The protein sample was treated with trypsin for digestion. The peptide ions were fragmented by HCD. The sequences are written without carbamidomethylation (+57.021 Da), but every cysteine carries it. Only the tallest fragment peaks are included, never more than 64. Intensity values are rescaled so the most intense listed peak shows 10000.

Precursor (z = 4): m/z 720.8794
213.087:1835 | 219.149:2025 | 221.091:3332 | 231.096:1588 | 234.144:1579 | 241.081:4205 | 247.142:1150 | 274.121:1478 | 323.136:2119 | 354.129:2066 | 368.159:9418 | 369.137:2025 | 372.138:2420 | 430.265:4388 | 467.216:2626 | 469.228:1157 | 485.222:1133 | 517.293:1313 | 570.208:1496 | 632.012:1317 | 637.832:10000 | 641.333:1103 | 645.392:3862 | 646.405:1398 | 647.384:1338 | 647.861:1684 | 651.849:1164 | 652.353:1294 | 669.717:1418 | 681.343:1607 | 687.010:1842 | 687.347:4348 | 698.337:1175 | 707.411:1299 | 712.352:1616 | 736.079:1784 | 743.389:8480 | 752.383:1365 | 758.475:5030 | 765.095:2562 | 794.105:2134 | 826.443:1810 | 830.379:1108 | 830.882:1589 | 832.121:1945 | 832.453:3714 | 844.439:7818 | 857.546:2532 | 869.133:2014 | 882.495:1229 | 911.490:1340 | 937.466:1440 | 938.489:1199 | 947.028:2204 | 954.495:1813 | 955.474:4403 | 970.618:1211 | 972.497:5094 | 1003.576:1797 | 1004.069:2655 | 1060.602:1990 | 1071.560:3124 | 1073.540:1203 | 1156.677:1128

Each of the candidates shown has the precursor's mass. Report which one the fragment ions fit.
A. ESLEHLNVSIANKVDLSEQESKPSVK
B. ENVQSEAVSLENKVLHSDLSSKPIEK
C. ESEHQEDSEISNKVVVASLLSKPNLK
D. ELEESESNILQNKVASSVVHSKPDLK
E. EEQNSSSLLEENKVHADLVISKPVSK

E: EEQNSSSLLEENKVHADLVISKPVSK. Matched b and y ions stand at 3 for A, 1 for B, 0 for C, 2 for D and 15 for E.

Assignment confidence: 99%
Assigned peaks: 234.144 = y2, 430.265 = y4, 645.392 = y6, 758.475 = y7, 857.546 = y8, 970.618 = y9, 1156.677 = y11, 647.384 = y12^2+, 882.495 = y16^2+, 947.028 = y17^2+, 1003.576 = y18^2+, 736.079 = y20^3+, 765.095 = y21^3+, 794.105 = y22^3+, 832.121 = y23^3+, 241.081 = b2-H2O, 369.137 = b3-H2O, 570.208 = b5-H2O, 231.096 = a2, 832.453 = y23^3+ isotope
Probably co-isolated: GYFVQTPEELQK (2+, m/z 719.86): 221.091 = b2, 368.159 = b3, 517.293 = y4, 743.389 = y6, 844.439 = y7, 972.497 = y8, 1071.560 = y9